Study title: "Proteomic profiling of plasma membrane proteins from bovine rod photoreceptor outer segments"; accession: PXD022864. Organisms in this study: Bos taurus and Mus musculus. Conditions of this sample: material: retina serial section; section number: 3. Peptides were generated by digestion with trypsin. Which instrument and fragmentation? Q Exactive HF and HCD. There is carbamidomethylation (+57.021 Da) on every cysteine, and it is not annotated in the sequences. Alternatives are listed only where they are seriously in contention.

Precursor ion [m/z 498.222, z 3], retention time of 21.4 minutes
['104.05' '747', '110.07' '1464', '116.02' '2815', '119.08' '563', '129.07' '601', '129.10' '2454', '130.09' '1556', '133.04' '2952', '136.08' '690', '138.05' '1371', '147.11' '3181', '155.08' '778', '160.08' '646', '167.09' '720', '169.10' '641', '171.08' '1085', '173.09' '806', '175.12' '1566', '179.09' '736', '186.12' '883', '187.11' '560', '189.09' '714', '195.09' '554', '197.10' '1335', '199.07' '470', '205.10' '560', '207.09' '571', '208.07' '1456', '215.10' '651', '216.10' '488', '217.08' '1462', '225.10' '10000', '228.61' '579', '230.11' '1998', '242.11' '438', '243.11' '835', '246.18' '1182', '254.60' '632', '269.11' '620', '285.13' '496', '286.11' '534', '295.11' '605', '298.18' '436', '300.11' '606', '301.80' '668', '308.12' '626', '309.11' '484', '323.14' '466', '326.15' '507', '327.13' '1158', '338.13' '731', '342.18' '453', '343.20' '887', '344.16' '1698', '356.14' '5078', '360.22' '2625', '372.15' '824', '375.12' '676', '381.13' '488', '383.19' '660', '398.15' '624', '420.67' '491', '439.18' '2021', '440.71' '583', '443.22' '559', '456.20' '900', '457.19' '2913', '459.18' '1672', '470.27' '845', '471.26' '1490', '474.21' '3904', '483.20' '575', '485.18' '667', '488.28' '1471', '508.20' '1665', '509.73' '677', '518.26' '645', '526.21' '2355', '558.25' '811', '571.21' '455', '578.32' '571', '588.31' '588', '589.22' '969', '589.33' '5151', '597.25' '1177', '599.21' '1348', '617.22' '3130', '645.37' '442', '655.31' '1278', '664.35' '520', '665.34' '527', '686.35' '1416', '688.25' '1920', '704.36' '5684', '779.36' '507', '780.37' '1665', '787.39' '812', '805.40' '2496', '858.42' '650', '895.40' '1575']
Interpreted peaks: y(1) (147.11) | y(2) (246.18) | y(3) (360.22) | y(4) (488.28) | y(5) (589.33) | y(6) (704.36) | y(7) (805.40) | b(2) (225.10) | b(3) (356.14) | b(4) (457.19) | b(5) (617.22) | b(5)++ (309.11) | b(6) (688.25) | y(1)-H2O (129.10) | y(1)-NH3 (130.09) | y(3)-NH3 (343.20) | y(4)-H2O (470.27) | y(4)-NH3 (471.26) | y(6)-H2O (686.35) | y(7)-H2O (787.39) | y(9)-H2O++ (509.73) | b(2)-H2O (207.09) | b(3)-H2O (338.13) | b(4)-H2O (439.18) | b(5)-H2O (599.21) | b(5)-H2O++ (300.11) | a(2) (197.10) | a(5) (589.22) | internal-AT-H2O (155.08) | internal-AT (173.09) | internal-TD-CO (189.09) | internal-TD-H2O (199.07) | internal-TD (217.08) | internal-TQ (230.11) | internal-QN (243.11) | internal-HM (269.11) | internal-TQN-H2O (326.15) | internal-QNV (342.18) | internal-TQN (344.16) | internal-TQNV (443.22) | internal-DTQN (459.18) | imm M (104.05) | imm H (110.07) | imm C(cam) (133.04)
Putative IDs:
#1 SHMTCATDTQNVK | 0.99
Formula: C58H97N19O23S2 | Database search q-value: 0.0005 | Measured neutral mass: 1491.644 Da | Stretches of unproven order: S1-H2